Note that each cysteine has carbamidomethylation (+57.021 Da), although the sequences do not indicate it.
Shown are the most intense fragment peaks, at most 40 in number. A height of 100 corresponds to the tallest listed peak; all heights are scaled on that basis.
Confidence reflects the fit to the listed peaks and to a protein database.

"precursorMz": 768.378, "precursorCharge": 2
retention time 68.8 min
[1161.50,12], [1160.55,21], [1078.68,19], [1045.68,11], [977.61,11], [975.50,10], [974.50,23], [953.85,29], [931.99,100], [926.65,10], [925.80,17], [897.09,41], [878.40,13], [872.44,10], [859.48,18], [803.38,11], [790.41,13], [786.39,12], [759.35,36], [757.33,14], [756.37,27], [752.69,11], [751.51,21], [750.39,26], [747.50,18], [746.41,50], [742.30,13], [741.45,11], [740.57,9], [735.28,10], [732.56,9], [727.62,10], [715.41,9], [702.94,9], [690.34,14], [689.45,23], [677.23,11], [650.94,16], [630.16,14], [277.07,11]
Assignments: 689.45: y6, 746.41: y7 +G, 859.48: y8 +L, 974.50: y9 +D, 1160.55: y10 +W, 277.07: b2 +FE, 677.23: b5 +VWD, 790.41: b6 +L, 759.35: prec-H2O^2, 747.50: y7 M+1, 975.50: y9 M+1
Sequences that fit: {"FEVWDLGGQESLR": "firm, 99%"}
Neutral mass: 1534.741 Da
Order not shown by the fragments: F1-E2, G8-R13

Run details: The protein sample was treated with trypsin for digestion. Fragmentation: CID. Fragments were measured at unit resolution, so match them within 0.5 m/z.